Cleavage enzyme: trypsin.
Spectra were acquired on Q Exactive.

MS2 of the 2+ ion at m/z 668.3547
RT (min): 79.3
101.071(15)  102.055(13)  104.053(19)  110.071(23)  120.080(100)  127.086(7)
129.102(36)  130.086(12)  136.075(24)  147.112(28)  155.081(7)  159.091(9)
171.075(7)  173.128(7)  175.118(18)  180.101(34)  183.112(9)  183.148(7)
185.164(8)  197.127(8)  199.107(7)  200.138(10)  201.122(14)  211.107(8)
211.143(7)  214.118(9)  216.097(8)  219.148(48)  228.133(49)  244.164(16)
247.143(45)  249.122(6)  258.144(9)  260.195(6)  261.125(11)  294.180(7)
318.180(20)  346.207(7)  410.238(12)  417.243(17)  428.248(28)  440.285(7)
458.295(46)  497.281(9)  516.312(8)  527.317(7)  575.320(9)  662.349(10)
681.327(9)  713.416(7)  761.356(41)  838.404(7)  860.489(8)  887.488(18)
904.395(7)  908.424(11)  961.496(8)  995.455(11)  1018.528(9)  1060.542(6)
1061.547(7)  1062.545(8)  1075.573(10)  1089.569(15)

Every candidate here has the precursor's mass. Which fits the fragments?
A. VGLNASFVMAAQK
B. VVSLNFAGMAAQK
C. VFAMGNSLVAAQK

C; VFAMGNSLVAAQK.

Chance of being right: 0.90
Annotated peaks: 101.071 immonium Q; 104.053 immonium M; 120.080 immonium F; 129.102 y1-H2O; 130.086 y1-NH3; 147.112 y1; 219.148 a2; 247.143 b2; 258.144 y2-NH3; 318.180 b3; 346.207 y3; 417.243 y4; 516.312 y5; 887.488 y9; 1018.528 y10; 1061.547 b11; 1062.545 b11+i; 1089.569 y11